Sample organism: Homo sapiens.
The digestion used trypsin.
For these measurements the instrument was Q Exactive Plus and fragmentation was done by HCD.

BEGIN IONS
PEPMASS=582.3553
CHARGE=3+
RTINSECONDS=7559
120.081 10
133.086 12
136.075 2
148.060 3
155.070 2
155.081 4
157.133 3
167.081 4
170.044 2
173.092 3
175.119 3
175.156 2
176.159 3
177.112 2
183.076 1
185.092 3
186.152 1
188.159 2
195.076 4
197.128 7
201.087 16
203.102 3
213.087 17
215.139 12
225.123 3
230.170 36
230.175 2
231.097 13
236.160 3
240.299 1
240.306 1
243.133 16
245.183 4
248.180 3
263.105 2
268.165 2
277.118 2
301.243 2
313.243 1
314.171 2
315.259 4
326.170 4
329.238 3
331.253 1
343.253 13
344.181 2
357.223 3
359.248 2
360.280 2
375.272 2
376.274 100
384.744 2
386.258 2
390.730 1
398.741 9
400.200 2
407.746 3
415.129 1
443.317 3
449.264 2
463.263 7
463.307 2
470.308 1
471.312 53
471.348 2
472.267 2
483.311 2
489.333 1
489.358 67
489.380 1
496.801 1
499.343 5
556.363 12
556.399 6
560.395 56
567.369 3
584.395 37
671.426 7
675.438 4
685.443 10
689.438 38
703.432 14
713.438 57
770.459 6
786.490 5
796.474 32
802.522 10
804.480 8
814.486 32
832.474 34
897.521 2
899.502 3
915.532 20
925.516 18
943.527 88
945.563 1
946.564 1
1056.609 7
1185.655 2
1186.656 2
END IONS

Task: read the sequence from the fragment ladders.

A precursor at m/z 582.3553 with charge 3+ means a neutral mass of 1744.044 Da.

Take water plus a proton (19.018) as the start and read the y series from the C-terminus:
y1 376.274: +357.256 = K(+229.16)
y2 489.358: +113.084 = L/I
y3 560.395: +71.037 = A
y4 689.438: +129.043 = E
y5 802.522: +113.084 = L/I
The last y ion falls 942.53 short of MH+, which corresponds to a gap, not read here

b-ion ladder, read starting at the N-terminus, from a single proton (1.007):
b1 343.253: +342.246 = L/I with the terminal +229.16
b2 471.312: +128.059 = Q
b3 584.395: +113.083 = L/I
b4 713.438: +129.043 = E
b5 814.486: +101.048 = T
b6 943.527: +129.041 = E
b7 1056.609: +113.082 = L/I
b8 1185.655: +129.046 = E
Mass difference, last b ion to MH+ minus H2O: 541.39 = a gap, not read here

With a calculated mass of 1744.039 Da, [TMT6plex]-LQLETEIEALK[TMT6plex] is the matched peptide. The ladders do not distinguish L from I.

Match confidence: high, 99%
Annotated peaks: y1 (376.274), y2 (489.358), y2^2 (245.183), y3 (560.395), y4 (689.438), y5 (802.522), b1 (343.253), b2 (471.312), b3 (584.395), b4 (713.438), b5 (814.486), b6 (943.527), b7 (1056.609), b8 (1185.655), y1-17 (359.248), y2-18 (471.348), y4-18 (671.426), b3-17 (567.369), b5-18 (796.474), b6-18 (925.516), a1 (315.259), a2 (443.317), a3 (556.399), a4 (685.443), a5 (786.490), a6 (915.532), int. EA-28 (173.092), int. EA-18 (183.076), int. EA (201.087), int. ET-28 (203.102), int. ET-18 (213.087), int. LE-28 (215.139), int. LE-18 (225.123), int. ET (231.097), int. LE (243.133), int. IEA (314.171), int. LET-18 (326.170), int. LET (344.181), tag ion (230.170), b8 M+1 (1186.656)